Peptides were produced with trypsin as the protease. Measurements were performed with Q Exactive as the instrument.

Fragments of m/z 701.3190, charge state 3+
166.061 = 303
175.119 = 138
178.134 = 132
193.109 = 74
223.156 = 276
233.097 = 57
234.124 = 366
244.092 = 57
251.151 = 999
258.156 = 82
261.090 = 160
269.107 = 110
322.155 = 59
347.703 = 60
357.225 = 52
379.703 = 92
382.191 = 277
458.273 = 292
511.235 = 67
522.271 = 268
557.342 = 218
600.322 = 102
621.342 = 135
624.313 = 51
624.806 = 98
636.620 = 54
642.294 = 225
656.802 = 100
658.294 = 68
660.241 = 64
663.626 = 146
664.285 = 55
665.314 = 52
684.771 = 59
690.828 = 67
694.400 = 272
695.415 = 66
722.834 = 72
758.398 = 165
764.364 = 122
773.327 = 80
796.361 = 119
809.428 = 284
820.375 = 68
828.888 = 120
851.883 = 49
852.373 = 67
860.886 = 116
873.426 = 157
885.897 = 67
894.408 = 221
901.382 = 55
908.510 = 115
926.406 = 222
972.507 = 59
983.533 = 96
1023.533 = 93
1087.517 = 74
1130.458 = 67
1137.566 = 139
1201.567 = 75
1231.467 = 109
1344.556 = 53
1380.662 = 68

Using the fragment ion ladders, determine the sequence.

Precursor (3+) at m/z 701.3190: neutral mass 2100.935 Da.

The y series goes from the C-terminus, and its starting value is water plus a proton (19.018):
y1 175.119: +156.101 = R
y2 322.155: +147.036 = M(+15.99)
y4 522.271: +200.116 = possibly L/I + S, or T + V
y5 621.342: +99.071 = V
y6 758.398: +137.056 = H
y7 873.426: +115.028 = D
y9 1087.517: +214.091 = possibly D + V
y10 1201.567: +114.050 = N
The whole peptide (MH+) lies 900.38 above the last y ion, matching an open gap

The b-ion series, read from the N-terminus, with a start of 1.007 (one proton):
b2 251.151: +250.144 = possibly H + L/I
b3 382.191: +131.040 = M
b4 511.235: +129.044 = E
b6 773.327: +262.092 = possibly D + F, or M + M
b7 901.382: +128.055 = Q
b9 1130.458: +229.076 = possibly D + N
b11 1344.556: +214.098 = possibly D + V

From b 1130.458, y 1087.517 and the neutral mass: 115.03 = D
From b 1130.458, y 873.426 and the neutral mass: 99.07 = V

Combined: [250.144]ME[262.092]QNDVDHV[200.116]M(+15.99)R. These steps give only the mass of each gap.

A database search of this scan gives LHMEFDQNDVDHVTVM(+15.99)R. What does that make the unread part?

250.144 Da is LH, whose residues add up to 250.143.
262.092 Da is FD, whose residues add up to 262.095.
200.116 Da is TV, whose residues add up to 200.116.
The peptide's calculated mass is 2100.936 Da.

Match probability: 99%
Annotation:
b2: 251.151
y4-CH4SO: 458.273
y7-CH4SO: 809.428
b3: 382.191
a2: 223.156
y6-CH4SO: 694.400
y4: 522.271
y15^2+: 926.406
y15-CH4SO^2+: 894.408
y5-CH4SO: 557.342
y6: 758.398
internal ME: 261.090
y7: 873.426
y16^3+: 663.626
y10-CH4SO: 1137.566
y1: 175.119
y5: 621.342
y13-CH4SO^2+: 764.364
y14-CH4SO^2+: 828.888
y13^2+: 796.361
y14^2+: 860.886
internal HM: 269.107
y11-NH3^2+: 656.802
y6^2+: 379.703
y2-CH4SO: 258.156
b6: 773.327
y10: 1201.567
y9: 1087.517
y12^2+: 722.834
y12-CH4SO: 1380.662
y12-CH4SO^2+: 690.828
b4: 511.235
y14-NH3^2+: 852.373
b9: 1130.458
y6-CH4SO^2+: 347.703
y2: 322.155
internal ME-CO: 233.097
internal DQ: 244.092
b7: 901.382
b11: 1344.556
y11^2+: 665.314
y3-CH4SO: 357.225
y14-H2O^2+: 851.883